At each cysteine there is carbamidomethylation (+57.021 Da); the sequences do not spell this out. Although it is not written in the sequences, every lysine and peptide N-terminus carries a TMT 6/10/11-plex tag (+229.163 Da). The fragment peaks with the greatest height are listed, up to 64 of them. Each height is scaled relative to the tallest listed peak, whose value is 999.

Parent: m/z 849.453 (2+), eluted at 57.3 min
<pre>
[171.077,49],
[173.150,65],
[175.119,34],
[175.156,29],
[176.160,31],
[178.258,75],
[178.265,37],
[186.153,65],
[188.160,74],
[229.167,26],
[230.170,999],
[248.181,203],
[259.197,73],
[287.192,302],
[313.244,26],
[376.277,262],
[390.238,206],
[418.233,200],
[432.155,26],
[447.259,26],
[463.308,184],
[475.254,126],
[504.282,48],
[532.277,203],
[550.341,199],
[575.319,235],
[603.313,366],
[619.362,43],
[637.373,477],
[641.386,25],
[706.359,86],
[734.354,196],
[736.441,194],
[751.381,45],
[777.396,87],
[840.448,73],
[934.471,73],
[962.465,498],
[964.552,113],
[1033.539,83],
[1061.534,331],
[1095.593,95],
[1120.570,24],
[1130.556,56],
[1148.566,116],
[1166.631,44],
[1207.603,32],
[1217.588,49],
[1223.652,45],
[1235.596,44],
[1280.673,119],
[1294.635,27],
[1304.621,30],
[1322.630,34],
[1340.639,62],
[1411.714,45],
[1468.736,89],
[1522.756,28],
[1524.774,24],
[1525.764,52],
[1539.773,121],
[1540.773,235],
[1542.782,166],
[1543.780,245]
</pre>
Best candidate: GMGGAMDLVSSSK
Assignment confidence: 0.99
Not ruled out: none found
Modified residues: only the fixed ones; Calculated monoisotopic mass: 1696.8894 Da; Backbone bonds with an ion: 11 of 12; Measured neutral mass: 1696.891 Da
Ion assignments:
m/z 230.170: cleaved tag
m/z 259.197: a1
m/z 287.192: b1
m/z 376.277: y1
m/z 390.238: a2
m/z 418.233: b2
m/z 447.259: a3
m/z 463.308: y2
m/z 475.254: b3
m/z 504.282: a4
m/z 532.277: b4
m/z 550.341: y3
m/z 575.319: a5
m/z 603.313: b5
m/z 619.362: y4-H2O
m/z 637.373: y4
m/z 706.359: y12++
m/z 734.354: b6
m/z 736.441: y5
m/z 840.448: precursor-H2O++
m/z 934.471: a8
m/z 962.465: b8
m/z 964.552: y7
m/z 1033.539: a9
m/z 1061.534: b9
m/z 1095.593: y8
m/z 1120.570: a10
m/z 1130.556: b10-H2O
m/z 1148.566: b10
m/z 1166.631: y9
m/z 1207.603: a11
m/z 1217.588: b11-H2O
m/z 1223.652: y10
m/z 1235.596: b11
m/z 1280.673: y11
m/z 1294.635: a12
m/z 1304.621: b12-H2O
m/z 1322.630: b12
m/z 1411.714: y12

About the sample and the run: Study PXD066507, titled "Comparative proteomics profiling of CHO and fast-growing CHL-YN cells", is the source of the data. Organism: Cricetulus griseus. Enzyme used for proteolysis: trypsin. Mass spectrometer Orbitrap Fusion Lumos, fragmentation HCD.